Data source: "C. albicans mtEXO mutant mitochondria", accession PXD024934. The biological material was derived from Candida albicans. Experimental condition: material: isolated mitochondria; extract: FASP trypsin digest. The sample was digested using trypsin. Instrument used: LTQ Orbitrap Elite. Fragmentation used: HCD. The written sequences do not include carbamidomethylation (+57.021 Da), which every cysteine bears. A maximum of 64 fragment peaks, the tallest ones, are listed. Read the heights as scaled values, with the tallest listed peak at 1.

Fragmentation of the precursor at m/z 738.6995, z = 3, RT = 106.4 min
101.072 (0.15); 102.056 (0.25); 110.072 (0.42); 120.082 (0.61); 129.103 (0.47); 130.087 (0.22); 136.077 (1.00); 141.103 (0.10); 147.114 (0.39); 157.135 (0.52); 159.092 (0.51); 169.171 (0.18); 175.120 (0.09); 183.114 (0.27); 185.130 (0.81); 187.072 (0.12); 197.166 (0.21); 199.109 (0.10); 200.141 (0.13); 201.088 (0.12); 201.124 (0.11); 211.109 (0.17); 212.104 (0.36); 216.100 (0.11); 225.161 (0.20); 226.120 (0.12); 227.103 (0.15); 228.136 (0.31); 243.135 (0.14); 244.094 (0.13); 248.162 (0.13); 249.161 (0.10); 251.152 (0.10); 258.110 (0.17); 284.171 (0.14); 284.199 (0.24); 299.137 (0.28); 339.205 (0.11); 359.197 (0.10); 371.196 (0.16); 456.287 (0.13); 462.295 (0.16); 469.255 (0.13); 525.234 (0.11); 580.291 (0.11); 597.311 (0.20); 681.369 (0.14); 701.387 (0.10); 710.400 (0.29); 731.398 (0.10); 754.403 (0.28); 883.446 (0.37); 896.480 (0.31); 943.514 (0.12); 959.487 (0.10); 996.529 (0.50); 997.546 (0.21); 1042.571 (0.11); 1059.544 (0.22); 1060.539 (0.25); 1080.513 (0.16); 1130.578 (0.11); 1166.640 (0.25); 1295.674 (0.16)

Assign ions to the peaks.
mz,ion
147.114,y1
284.171,y2
469.255,y4
597.311,y5
710.400,y6
896.480,y7
1059.544,y8
1130.578,y9
228.136,b2
129.103,y1-H2O
130.087,y1-NH3
580.291,y5-NH3
211.109,b2-NH3
200.141,a2
299.137,internal-PNS
525.234,internal-PNSPE
101.072,immonium Q
102.056,immonium E
110.072,immonium H
120.082,immonium F
136.077,immonium Y
159.092,immonium W
1060.539,y8 isotope

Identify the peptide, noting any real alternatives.
  LNPNSPEFNAAYWIQNAHK | 0.99